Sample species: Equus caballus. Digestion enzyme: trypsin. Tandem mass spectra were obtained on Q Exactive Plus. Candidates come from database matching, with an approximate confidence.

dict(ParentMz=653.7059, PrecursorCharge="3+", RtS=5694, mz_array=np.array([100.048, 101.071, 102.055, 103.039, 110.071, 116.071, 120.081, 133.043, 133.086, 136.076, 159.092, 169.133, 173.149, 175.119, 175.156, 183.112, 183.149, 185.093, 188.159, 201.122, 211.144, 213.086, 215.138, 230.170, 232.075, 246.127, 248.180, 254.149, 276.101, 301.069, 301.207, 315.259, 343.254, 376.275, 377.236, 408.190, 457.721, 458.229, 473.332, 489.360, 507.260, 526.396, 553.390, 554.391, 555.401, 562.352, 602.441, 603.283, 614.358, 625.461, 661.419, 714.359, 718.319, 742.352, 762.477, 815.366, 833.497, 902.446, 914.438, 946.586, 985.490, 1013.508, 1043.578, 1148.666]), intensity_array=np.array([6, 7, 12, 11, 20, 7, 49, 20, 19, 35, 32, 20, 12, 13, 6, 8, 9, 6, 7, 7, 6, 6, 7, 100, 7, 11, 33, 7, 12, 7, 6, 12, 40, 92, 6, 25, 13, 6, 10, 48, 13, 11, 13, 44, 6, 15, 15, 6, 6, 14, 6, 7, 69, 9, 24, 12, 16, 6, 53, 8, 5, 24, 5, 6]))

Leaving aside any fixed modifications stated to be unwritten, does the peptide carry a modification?
Yes, record a TMT 6/10/11-plex tag on the N-terminus, carbamidomethylation on C11 and a TMT 6/10/11-plex tag on K14.

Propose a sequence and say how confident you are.
[+229.1629]-NDSGDPVVIAC[+57.0215]LIK[+229.1629]
Est. probability: 0.99

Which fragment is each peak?
m/z 376.275: y_1
m/z 489.360: y_2
m/z 602.441: y_3
m/z 762.477: y_4
m/z 833.497: y_5
m/z 946.586: y_6
m/z 603.283: b_4
m/z 718.319: b_5
m/z 815.366: b_6
m/z 914.438: b_7
m/z 1013.508: b_8
m/z 133.043: immonium C(cam)
m/z 230.170: tag ion

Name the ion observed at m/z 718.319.
The peak at m/z 718.319 is b_5: the first 5 residues (NDSGD), charge 1+.

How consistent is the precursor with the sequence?
The calculated m/z equals 653.7044; accordingly, the error equals +2.4 ppm.

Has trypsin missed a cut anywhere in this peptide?
No missed sites.

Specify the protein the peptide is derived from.
Ig-like domain-containing protein (A0A9L0SDG9), residues 57 to 70 (not unique: other genes encoding it, 8).